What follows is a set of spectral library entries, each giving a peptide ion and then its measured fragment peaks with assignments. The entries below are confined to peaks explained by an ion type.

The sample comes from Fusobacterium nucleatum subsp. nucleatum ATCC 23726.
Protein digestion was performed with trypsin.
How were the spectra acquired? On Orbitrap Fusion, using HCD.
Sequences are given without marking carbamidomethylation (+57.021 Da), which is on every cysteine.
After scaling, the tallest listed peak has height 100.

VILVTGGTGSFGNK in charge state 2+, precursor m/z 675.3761
129.102, 6 = y1-H2O | 147.113, 2 = y1 | 185.165, 81 = a2 | 199.181, 3 = int(IL-CO) | 201.124, 6 = int(VT) |
213.160, 100 = b2 | 227.176, 6 = int(IL) | 261.157, 5 = y2 | 296.198, 3 = int(LVT-H2O) | 314.209, 6 = int(LVT) |
318.179, 12 = y3 | 326.246, 41 = b3 | 397.320, 3 = a4 | 425.314, 3 = b4 | 465.248, 13 = y4 |
552.281, 7 = y5 | 609.303, 12 = y6 | 710.352, 7 = y7 | 767.373, 13 = y8 | 806.384, 3 = y9-H2O |
824.395, 34 = y9 | 907.433, 7 = y10-H2O | 925.443, 64 = y10 | 1006.499, 3 = y11-H2O | 1024.511, 24 = y11 |
1119.595, 2 = y12-H2O | 1137.595, 18 = y12
Confidence: secure

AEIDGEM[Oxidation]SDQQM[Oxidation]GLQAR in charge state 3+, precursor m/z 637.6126
173.092, 51 = a2 | 175.118, 18 = y1 | 201.087, 71 = b2 | 246.157, 24 = y2 | 302.099, 15 = int(DGE) |
314.175, 10 = b3 | 357.188, 9 = y3-NH3 | 374.216, 45 = y3 | 449.139, 13 = int(DGEM[Oxidation]) | 487.305, 11 = y4 |
544.324, 100 = y5 | 627.360, 39 = y6-CH4SO | 691.359, 40 = y6 | 755.420, 22 = y7-CH4SO | 802.389, 32 = y7-NH3 |
819.420, 19 = y7 | 883.478, 9 = y8-CH4SO | 930.460, 9 = y8-NH3 | 947.466, 9 = y8 | 1085.538, 12 = y10-CH4SO |
1149.533, 10 = y10
Confidence: secure

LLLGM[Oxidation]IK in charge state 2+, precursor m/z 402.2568
129.102, 12 = y1-H2O | 130.086, 7 = y1-NH3 | 147.113, 17 = y1 | 171.113, 5 = int(LG) | 199.181, 100 = a2 |
205.065, 12 = int(GM[Oxidation]) | 227.176, 20 = b2 | 242.187, 4 = y2-H2O | 260.198, 23 = y2 | 284.198, 6 = int(LLG) |
318.149, 37 = int(LGM[Oxidation]) | 343.235, 9 = y3-CH4SO | 400.256, 34 = y4-CH4SO | 407.234, 6 = y3 | 431.234, 8 = int(LLGM[Oxidation]) |
464.255, 28 = y4 | 513.341, 82 = y5-CH4SO | 577.339, 39 = y5 | 626.425, 22 = y6-CH4SO | 690.422, 8 = y6
Confidence: secure